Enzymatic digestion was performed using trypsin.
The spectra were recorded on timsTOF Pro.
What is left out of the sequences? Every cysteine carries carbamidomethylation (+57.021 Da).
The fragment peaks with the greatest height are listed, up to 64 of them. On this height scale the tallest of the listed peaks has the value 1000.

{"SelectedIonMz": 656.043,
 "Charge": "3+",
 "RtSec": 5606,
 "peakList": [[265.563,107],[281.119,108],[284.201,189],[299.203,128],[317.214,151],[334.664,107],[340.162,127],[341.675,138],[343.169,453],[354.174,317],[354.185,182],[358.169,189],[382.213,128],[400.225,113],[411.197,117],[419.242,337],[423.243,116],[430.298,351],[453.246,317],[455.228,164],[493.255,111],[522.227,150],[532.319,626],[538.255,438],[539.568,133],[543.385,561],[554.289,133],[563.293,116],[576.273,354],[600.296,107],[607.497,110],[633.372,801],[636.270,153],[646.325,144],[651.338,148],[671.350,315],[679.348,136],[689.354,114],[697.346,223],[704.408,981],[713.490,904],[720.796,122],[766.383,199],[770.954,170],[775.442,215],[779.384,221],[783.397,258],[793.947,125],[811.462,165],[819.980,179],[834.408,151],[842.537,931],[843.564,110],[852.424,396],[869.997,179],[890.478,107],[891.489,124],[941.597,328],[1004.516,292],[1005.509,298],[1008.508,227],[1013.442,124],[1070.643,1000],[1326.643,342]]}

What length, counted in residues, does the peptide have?
It has 18 residues.

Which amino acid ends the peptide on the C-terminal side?
The residue is lysine (K).

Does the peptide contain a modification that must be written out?
Modifications to report: none.

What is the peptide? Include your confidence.
NITPQQTIEVEGLLLGLK [99%]

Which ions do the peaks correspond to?
mz,ion
1070.643,y10
842.537,y8
713.490,y7
543.385,y5
430.298,y4
941.597,y9
354.174,int(PQQ)
783.397,b7
1008.508,b9-NH3
697.346,int(PQQTIE)
766.383,b7-NH3
358.169,int(QQT)
869.997,y16²⁺
770.954,y14²⁺
317.214,y3
554.289,b5
340.162,int(QQT-H2O)
Likely interfering peptide: IGAAASAFYINDAATLFPR (3+), giving y3 419.242, y4 532.319, y5 633.372, y6 704.408, y7 775.442, b9 852.424, y9 1004.516